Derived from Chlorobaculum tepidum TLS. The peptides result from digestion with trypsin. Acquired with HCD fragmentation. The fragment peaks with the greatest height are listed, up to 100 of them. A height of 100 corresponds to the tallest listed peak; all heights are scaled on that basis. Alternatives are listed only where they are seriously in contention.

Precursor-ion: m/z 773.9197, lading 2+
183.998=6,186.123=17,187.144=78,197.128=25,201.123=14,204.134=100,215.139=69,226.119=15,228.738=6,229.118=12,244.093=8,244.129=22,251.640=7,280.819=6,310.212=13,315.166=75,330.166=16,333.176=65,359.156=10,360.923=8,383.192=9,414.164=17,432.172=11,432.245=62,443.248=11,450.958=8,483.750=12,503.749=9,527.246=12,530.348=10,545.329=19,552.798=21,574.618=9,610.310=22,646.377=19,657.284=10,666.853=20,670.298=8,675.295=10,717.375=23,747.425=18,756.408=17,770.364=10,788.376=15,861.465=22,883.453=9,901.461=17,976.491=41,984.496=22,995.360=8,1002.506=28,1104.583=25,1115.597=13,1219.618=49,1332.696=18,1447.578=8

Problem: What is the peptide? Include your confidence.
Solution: ITIDKDNTTIVEGK
Assignment confidence: 0.99
Runners-up: none

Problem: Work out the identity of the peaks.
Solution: 204.134 y2, 187.144 a2, 315.166 y3-H2O, 215.139 b2, 333.176 y3, 432.245 y4, 1219.618 y11, 976.491 y9, 1002.506 b9, 197.128 b2-H2O, 1104.583 y10, 717.375 y13^2, 610.310 y11^2, 244.129 internal-DK, 984.496 b9-H2O, 861.465 y8, 552.798 y10^2, 666.853 y12^2, 646.377 y6, 545.329 y5, 747.425 y7, 1332.696 y12, 901.461 b8, 186.123 y2-H2O, 330.166 internal-TID, 201.123 internal-ID-CO, 310.212 b3-H2O, 1115.597 b10, 229.118 internal-ID, 443.248 b4, 432.172 internal-DNTT, 359.156 internal-DKD, 883.453 b8-H2O

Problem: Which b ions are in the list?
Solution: b2, b4, b8, b9 and b10.

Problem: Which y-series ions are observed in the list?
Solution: y2, y3, y4, y5, y6, y7, y8, y9, y10, y11, y12 and y13.